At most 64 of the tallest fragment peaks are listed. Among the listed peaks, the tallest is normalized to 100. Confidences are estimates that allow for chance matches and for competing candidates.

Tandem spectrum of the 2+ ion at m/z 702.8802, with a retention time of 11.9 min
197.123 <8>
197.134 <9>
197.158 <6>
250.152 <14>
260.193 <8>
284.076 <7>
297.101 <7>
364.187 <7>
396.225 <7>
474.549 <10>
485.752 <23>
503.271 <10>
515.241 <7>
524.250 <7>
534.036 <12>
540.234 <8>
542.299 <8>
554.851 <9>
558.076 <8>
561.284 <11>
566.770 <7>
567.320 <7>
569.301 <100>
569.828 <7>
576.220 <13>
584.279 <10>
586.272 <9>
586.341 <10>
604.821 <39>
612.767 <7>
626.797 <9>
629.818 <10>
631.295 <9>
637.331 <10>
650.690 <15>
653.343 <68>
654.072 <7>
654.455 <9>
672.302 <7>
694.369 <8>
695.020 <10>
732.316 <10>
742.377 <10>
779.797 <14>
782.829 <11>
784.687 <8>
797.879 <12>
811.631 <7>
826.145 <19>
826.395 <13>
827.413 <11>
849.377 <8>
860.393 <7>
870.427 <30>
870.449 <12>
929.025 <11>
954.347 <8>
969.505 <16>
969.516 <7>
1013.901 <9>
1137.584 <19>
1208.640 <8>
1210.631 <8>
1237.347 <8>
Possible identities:
1. VPAPAVQHEDTIK [secure]
Modified residues: none; Chemical formula: C62H101N17O20; Precursor mass error: +3.5 ppm; Matched intensity: 41%; Backbone bonds with an ion: 8 of 12; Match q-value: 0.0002; Protein's organism: Mus musculus
Peak identities:
569.301	y10++
653.343	y12++
604.821	y11++
870.427	y7
1137.584	y10
969.505	y8
250.152	b3-H2O
629.818	b12++
742.377	y6
694.369	prec-NH3++
260.193	y2
1208.640	y11
396.225	internal PAVQ

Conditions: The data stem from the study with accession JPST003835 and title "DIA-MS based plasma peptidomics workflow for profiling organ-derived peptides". In terms of species, the sample is from Mus musculus. Experimental condition: material: kidney; extract: endogenous peptide extract. No protease was used to prepare these peptides. Recorded on timsTOF HT.